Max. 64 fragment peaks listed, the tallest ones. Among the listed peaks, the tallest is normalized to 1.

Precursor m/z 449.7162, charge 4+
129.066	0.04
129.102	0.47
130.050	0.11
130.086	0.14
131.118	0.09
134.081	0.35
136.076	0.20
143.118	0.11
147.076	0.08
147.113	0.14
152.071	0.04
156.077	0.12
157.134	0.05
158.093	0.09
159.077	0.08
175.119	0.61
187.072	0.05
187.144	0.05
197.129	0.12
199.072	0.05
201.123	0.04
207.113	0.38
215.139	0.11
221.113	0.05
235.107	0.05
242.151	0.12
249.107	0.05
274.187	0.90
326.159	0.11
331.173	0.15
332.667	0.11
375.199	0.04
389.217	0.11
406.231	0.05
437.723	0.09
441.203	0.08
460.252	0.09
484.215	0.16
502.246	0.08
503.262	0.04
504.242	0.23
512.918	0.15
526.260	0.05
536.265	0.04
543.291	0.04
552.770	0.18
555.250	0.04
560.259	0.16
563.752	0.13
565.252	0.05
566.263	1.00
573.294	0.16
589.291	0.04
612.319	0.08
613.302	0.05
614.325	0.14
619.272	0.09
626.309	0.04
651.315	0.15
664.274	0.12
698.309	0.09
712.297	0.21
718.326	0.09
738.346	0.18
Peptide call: VC[Carbamidomethyl]REFTEREQ[Deamidated]GEVR, probability 98%
PTMs: carbamidomethylation on C2 and deamidation on Q10
Calculated monoisotopic mass: 1794.8319 Da
Mass error: +2.1 ppm
Matched intensity: 35%
Protein's organism: Homo sapiens
Order not shown by the fragments: R3-E4, R8-E9, G11-E12
Fragment annotation: 175.12: y1 | 274.19: y2 | 460.25: y4 | 589.29: y5 | 437.72: y7^2 | 502.25: y8^2 | 552.77: y9^2 | 626.31: y10^2 | 512.92: y12^3 | 566.26: y13^3 | 158.09: y1-17

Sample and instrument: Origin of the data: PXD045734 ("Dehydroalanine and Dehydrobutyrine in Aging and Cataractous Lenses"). Source species: Homo sapiens. Sample conditions: material: lens fiber cells; extract: urea-insoluble fraction; lens region: outer nucleus. Digested with trypsin. Tandem mass spectra were obtained on Q Exactive by means of HCD fragmentation.